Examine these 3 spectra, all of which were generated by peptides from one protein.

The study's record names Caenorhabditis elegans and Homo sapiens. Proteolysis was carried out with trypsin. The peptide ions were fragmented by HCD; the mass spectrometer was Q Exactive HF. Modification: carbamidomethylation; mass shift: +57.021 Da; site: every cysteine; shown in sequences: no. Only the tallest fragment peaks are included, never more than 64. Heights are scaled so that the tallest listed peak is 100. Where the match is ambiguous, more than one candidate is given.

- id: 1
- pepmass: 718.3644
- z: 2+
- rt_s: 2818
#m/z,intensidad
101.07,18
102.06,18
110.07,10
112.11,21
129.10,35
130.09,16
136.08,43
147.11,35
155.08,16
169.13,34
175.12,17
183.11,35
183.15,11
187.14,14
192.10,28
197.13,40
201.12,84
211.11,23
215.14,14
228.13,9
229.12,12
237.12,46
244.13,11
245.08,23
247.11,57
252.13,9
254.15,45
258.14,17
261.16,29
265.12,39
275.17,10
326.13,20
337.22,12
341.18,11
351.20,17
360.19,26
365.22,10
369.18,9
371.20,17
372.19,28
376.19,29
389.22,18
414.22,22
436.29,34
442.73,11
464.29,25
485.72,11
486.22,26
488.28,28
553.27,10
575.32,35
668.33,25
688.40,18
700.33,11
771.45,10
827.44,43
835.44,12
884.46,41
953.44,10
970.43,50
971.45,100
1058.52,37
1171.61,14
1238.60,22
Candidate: YTLSSGPGGQNVQK 0.95
Fragment ions: 247.11 [b2-H2O]; 237.12 [a2]; 136.08 [Imm-Y]; 827.44 [y8]; 884.46 [y9]; 265.12 [b2]; 1058.52 [y11]; 147.11 [y1]; 129.10 [y1-H2O]; 488.28 [y4]; 360.19 [b3-H2O]; 414.22 [y8++]; 101.07 [Imm-Q]; 258.14 [y2-NH3]; 130.09 [y1-NH3]; 1171.61 [y12]; 442.73 [y9++]; 553.27 [internal PGGQNV]; 275.17 [y2]

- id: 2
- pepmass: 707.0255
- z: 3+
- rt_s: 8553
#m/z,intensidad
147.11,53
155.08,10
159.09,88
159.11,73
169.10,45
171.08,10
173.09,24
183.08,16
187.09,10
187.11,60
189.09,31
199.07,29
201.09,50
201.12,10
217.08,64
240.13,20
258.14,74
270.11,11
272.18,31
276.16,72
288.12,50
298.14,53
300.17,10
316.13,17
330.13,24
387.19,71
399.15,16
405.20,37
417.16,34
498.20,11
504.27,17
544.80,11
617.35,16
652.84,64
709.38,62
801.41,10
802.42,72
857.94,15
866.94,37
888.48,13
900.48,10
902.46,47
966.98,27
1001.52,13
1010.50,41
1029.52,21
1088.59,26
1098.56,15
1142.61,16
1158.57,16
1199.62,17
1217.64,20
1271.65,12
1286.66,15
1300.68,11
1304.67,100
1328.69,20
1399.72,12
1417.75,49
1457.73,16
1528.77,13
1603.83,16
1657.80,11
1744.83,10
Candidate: VSEAEWLSESLRDLVEEK 0.99
Fragment ions: 1304.67 [y11]; 159.09 [Imm-W]; 258.14 [y2-H2O]; 159.11 [a2]; 276.16 [y2]; 802.42 [y13++]; 387.19 [b4]; 217.08 [internal SE]; 652.84 [y11++]; 709.38 [y12++]; 187.11 [b2]; 298.14 [b3-H2O]; 147.11 [y1]; 288.12 [internal SEA]; 201.09 [internal EA]; 1417.75 [y12]; 902.46 [y15++]; 169.10 [b2-H2O]; 1010.50 [y17++]; 405.20 [y3]; 866.94 [y14++]; 417.16 [internal SEAE]; 189.09 [internal SE-CO]; 199.07 [internal SE-H2O]; 966.98 [y16++]; 1088.59 [y9]; 173.09 [internal EA-CO]; 330.13 [internal EAE]; 1217.64 [y10]; 316.13 [internal EW]; 504.27 [y4]; 1199.62 [y10-H2O]; 183.08 [internal EA-H2O]; 617.35 [y5]; 1603.83 [y13]; 1286.66 [y11-H2O]; 857.94 [b15++]; 888.48 [y7]; 544.80 [y9++]; 300.17 [y5-H2O++]; 201.12 [internal LS]

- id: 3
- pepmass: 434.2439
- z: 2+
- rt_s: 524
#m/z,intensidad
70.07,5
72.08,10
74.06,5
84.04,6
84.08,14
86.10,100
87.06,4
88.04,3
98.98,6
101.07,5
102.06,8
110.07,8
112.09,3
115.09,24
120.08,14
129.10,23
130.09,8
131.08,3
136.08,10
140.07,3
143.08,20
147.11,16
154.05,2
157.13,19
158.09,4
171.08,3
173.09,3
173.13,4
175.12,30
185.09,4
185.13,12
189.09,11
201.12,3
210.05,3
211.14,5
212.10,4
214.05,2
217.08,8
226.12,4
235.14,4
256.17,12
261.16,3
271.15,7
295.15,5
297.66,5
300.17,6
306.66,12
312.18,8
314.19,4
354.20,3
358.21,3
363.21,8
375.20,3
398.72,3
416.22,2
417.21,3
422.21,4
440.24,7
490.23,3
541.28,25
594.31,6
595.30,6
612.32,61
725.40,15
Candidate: AAIATQHR 0.99
Fragment ions: 86.10 [Imm-L/I]; 612.32 [y5]; 175.12 [y1]; 541.28 [y4]; 115.09 [a2]; 143.08 [b2]; 157.13 [internal AI-CO]; 725.40 [y6]; 306.66 [y5++]; 256.17 [b3]; 185.13 [internal AI]; 312.18 [y2]; 110.07 [Imm-H]; 363.21 [y6++]; 440.24 [y3]; 271.15 [y4++]; 84.04 [Imm-Q-NH3]; 594.31 [y5-H2O]; 595.30 [y5-NH3]; 297.66 [y5-H2O++]; 74.06 [Imm-T]; 101.07 [Imm-Q]; 295.15 [y2-NH3]; 158.09 [y1-NH3]; 112.09 [Imm-R-NH3]; 173.09 [internal AT]; 354.20 [y6-H2O++]; 398.72 [y7++]

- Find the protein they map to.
  Large ribosomal subunit protein mL62 (mrpl-58, Q95QC2, Caenorhabditis elegans).

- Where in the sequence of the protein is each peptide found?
  YTLSSGPGGQNVQK (37-50), VSEAEWLSESLRDLVEEK (61-78), AAIATQHR (138-145).

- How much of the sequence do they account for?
  40 of 165 residues covered (24%).